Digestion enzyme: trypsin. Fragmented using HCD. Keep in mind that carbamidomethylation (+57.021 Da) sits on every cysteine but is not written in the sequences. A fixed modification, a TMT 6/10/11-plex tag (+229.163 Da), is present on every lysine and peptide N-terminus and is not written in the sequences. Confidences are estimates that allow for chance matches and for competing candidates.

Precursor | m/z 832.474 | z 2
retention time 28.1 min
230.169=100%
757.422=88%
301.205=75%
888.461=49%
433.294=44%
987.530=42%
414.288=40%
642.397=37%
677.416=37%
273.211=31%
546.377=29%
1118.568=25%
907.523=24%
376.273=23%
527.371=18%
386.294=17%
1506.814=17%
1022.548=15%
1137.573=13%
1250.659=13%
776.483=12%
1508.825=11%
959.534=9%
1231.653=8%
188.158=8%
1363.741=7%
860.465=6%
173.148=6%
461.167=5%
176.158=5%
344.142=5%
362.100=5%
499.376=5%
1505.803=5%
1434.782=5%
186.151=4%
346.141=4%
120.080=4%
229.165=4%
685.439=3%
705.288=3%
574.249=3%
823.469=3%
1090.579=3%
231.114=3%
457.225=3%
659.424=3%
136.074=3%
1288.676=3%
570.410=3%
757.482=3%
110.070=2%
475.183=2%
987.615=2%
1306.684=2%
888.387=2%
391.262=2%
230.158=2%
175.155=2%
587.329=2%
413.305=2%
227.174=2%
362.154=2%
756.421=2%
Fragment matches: 227.17 [int(IL)] | 230.17 [tag ion] | 231.11 [int(MV)] | 273.21 [a1] | 301.21 [b1] | 344.14 [int(LDD)] | 346.14 [int(DMV)] | 362.10 [int(DDM)] | 362.15 [int(MVM)] | 376.27 [y1] | 386.29 [a2] | 414.29 [b2] | 433.29 [y2] | 457.23 [int(ILDD)] | 461.17 [int(DDMV)] | 475.18 [int(LDDM)] | 499.38 [a3] | 527.37 [b3] | 546.38 [y3] | 642.40 [b4] | 677.42 [y4] | 757.42 [b5] | 776.48 [y5] | 823.47 [precursor-H2O++] | 860.47 [a6] | 888.46 [b6] | 907.52 [y6] | 959.53 [a7] | 987.53 [b7] | 1022.55 [y7] | 1090.58 [a8] | 1118.57 [b8] | 1137.57 [y8] | 1231.65 [b9] | 1250.66 [y9] | 1288.68 [b10] | 1363.74 [y10]
Candidate peptides:
- AILDDMVMLGK (99%)
Chemical formula: C68[13C]8H132N14[15N]2O20S2; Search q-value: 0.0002; Observed mass: 1662.933 Da